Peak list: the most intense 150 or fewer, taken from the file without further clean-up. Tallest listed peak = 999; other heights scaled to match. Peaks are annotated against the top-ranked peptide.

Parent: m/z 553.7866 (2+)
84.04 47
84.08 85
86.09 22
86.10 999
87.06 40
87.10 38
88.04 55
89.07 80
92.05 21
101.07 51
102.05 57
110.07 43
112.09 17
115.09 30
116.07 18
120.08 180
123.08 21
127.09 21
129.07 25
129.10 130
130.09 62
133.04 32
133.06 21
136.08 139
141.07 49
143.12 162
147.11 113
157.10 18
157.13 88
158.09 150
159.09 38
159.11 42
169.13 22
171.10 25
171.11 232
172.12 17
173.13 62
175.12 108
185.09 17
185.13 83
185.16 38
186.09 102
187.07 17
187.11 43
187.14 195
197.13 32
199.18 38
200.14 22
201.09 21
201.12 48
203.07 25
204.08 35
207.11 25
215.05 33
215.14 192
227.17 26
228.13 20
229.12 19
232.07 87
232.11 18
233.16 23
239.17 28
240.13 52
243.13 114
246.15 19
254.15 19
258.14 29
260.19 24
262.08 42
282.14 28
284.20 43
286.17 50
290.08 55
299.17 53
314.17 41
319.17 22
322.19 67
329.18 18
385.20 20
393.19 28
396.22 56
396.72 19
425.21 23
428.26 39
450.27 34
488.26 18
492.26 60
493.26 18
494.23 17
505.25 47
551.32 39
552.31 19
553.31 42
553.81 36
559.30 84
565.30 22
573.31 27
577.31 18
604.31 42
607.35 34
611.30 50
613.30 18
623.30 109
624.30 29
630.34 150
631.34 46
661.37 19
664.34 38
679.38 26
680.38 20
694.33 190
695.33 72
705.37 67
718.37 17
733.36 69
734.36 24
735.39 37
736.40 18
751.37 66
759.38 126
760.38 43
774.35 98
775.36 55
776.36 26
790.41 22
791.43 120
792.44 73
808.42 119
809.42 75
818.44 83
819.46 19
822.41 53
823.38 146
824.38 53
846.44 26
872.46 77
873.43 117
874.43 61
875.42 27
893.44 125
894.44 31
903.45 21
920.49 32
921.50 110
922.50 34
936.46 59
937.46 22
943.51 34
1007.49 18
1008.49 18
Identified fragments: 175.12 [y1 +R] | 246.15 [y2 +A] | 393.19 [y3 +M(ox)] | 492.26 [y4 +V] | 623.30 [y5 +M] | 694.33 [y6 +A] | 823.38 [y7 +E] | 936.46 [y8 +L] | 1007.49 [y9 +A] | 171.11 [b2 +VA] | 284.20 [b3 +L] | 158.09 [y1-NH3] | 428.26 [y4-CH4SO] | 559.30 [y5-CH4SO] | 630.34 [y6-CH4SO] | 759.38 [y7-CH4SO] | 872.46 [y8-CH4SO] | 143.12 [a2] | 314.17 [internal-ALE] | 84.04 [immonium E-H2O] | 86.10 [immonium L/I] | 102.05 [immonium E] | 112.09 [immonium R-NH3] | 87.10 [immonium L/I iso1] | 172.12 [b2 iso1] | 493.26 [y4 iso1] | 624.30 [y5 iso1] | 631.34 [y6-CH4SO iso1] | 695.33 [y6 iso1] | 760.38 [y7-CH4SO iso1] | 824.38 [y7 iso1] | 937.46 [y8 iso1] | 1008.49 [y9 iso1]
Top candidate: VALEAMVM(ox)AR
Confidence: high, 99%
Mods: oxidation on M8; Matched intensity: 37%
Likely also present: C(cam)ELTVWSGR, 2+, precursor 554.27. Ions: 290.08 [b2] | 319.17 [y3] | 505.25 [y4] | 705.37 [y6] | 818.44 [y7]

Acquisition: The sample: organism: bacterioplankton community (unclassified bacteria); material: seawater, 0.2-3 µm filter fraction (free-living bacteria); setting: coastal North Sea, 1 m depth, spring phytoplankton bloom; time: sampling day 7; time of day: 9 pm (late); fraction: gel slice 19. Enzyme: trypsin. Precursors were fragmented using HCD; instrument: Q Exactive.